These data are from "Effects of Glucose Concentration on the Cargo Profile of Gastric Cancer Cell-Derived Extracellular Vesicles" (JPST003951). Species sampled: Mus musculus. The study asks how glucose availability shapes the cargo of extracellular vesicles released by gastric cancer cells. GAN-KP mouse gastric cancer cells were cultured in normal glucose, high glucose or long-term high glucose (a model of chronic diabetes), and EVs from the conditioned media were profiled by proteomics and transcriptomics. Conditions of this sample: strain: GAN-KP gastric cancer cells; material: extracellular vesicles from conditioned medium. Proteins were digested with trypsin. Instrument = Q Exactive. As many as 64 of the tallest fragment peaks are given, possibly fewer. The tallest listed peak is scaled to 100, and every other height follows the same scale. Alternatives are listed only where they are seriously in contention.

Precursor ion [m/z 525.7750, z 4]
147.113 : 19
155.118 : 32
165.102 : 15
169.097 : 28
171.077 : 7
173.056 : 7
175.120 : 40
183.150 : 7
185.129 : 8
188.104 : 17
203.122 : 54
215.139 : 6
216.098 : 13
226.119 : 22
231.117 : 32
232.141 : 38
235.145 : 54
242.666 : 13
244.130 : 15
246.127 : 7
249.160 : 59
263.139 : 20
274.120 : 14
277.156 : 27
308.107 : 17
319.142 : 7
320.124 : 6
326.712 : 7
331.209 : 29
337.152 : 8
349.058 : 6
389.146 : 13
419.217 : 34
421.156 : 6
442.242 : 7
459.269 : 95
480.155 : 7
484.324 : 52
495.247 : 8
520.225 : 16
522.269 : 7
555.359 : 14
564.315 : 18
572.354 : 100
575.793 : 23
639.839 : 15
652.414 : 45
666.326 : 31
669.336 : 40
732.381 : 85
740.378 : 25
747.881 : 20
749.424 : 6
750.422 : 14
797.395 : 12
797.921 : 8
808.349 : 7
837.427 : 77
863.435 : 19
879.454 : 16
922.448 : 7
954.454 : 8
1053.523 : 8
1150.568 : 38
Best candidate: IYVMVTDKPVC(cam)KPC(cam)YVK
Probability: 0.99
Close rivals: nothing close
Calculated mass: 2099.0618 Da
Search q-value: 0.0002
From protein: Testin (Tes, P47226)
Position in protein: 341-357
Neutral mass: 2099.071 Da
Order not fixed by the main ion series: I1-Y2, V3-V5, T6-D7, C11-K12, P13-V16
Peaks accounted for:
| m/z | ion |
|---|---|
| 837.43 | b14-H2O^2+ |
| 249.16 | a2 |
| 1150.57 | y9 |
| 666.33 | y5 |
| 277.16 | b2 |
| 575.79 | y9^2+ |
| 747.88 | y12^2+ |
| 147.11 | y1 |
| 520.23 | int(PC(cam)YV) |
| 639.84 | y10^2+ |
| 954.45 | y7 |
| 1053.52 | y8 |
| 421.16 | int(PC(cam)Y) |